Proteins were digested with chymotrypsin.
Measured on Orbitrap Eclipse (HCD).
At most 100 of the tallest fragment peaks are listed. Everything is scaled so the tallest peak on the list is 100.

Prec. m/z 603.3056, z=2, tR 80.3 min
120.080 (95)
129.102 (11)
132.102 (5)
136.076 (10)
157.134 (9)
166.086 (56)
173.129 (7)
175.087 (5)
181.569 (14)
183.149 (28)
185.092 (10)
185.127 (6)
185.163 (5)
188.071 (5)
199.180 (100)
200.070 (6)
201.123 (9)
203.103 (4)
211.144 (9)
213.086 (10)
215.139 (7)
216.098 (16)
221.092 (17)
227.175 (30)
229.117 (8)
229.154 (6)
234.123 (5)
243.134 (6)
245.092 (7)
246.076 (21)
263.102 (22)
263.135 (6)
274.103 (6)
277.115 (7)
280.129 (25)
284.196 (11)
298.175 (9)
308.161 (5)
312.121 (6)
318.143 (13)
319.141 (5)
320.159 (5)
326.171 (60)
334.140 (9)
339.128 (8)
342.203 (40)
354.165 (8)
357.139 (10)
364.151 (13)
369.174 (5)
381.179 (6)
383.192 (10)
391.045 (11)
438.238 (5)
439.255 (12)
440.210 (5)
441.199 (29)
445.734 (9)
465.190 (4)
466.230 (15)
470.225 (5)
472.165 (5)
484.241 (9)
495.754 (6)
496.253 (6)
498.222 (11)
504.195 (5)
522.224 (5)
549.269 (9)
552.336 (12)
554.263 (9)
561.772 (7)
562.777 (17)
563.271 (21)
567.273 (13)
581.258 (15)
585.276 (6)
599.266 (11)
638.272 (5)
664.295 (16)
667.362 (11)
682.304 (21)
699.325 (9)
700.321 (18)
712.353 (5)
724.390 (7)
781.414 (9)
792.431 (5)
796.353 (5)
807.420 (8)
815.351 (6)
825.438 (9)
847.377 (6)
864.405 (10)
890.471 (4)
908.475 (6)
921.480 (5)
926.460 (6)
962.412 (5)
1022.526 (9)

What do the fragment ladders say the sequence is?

The neutral mass of the precursor (m/z 603.3056, 2+) is 1204.597 Da.

y series, C-terminal residue first, counted from water plus a proton (19.018):
y1 166.086: +147.068 = F
y2 280.129: +114.043 = N
y3 381.179: +101.050 = T
y? 864.405: +483.226 = an unassigned stretch
Taking the last y ion from MH+ leaves 341.20 = an unassigned stretch

Beginning at a proton (1.007), read the b ions from the N-terminus:
b2 227.175: +226.168 = possibly L/I + L/I
b3 342.203: +115.028 = D
b4 439.255: +97.052 = P
b5 552.336: +113.081 = L/I
b6 667.362: +115.026 = D
b7 724.390: +57.028 = G
b8 825.438: +101.048 = T
Difference between MH+ less water and the last b ion: 362.16 = an unassigned stretch

These steps get as far as <226.168>DPLDGTTNF, leaving the gaps open. Leu and Ile weigh the same, so both are written L.

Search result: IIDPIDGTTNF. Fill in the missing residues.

II weighs 226.168, for the gap of 226.168.
Whole peptide: calculated 1204.598 Da, measured 1204.597.

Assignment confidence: firm
What each peak is:
a2	199.180
immonium F	120.080
internal IDP	326.171
y1	166.086
b3	342.203
b2	227.175
internal DPID	441.199
y2	280.129
y2-NH3	263.102
y3-NH3	364.151
b5	552.336
b4	439.255
b6	667.362
internal PIDG	383.192
y8	864.405
b10-H2O	1022.526
internal PIDGT	484.241
b8	825.438
b8-H2O	807.420
b7	724.390
y3	381.179
y8-NH3	847.377
internal DGT	274.103
b9-H2O	908.475
y5-NH3	522.224
y9-NH3	962.412
y4-NH3	465.190